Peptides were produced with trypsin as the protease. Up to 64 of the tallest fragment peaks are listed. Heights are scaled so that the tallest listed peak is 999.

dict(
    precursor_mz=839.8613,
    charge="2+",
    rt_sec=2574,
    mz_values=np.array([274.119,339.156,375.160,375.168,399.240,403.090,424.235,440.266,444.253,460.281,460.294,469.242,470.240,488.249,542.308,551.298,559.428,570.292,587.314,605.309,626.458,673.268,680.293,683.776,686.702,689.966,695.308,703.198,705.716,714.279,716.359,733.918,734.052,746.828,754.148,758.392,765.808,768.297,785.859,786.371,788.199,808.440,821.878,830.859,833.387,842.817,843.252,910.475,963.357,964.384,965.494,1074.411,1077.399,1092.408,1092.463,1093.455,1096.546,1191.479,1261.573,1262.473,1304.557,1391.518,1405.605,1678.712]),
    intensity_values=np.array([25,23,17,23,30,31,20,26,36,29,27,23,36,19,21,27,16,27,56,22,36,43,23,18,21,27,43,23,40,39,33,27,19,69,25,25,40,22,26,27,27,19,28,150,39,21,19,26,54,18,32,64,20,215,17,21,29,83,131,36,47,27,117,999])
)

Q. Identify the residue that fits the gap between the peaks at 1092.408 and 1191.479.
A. With a residue mass of 99.068, valine (V) matches the gap of 99.071.

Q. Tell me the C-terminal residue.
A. Arginine, i.e. R.

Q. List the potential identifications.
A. WSTLVEDY[+79.9663]GMELR (99%)

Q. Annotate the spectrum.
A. 274.119 = b2; 375.168 = b3; 399.240 = y3-H2O; 470.240 = b4-H2O; 488.249 = b4; 587.314 = b5; 605.309 = y5; 716.359 = b6; 746.828 = y12 2+; 830.859 = precursor-H2O 2+; 963.357 = y7; 1074.411 = b8; 1092.408 = y8; 1191.479 = y9; 1262.473 = b10; 1304.557 = y10; 1391.518 = b11; 1405.605 = y11; 1678.712 = precursor

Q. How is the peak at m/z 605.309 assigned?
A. m/z 605.309 is y5: the last 5 residues (GMELR), charge 1+.

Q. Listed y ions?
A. y5, y7, y8, y9, y10, y11 and y12.

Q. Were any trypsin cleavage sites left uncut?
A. None present.

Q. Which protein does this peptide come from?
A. 26S proteasome non-ATPase regulatory subunit 12 (PSMD12, O00232), residues 317 to 329.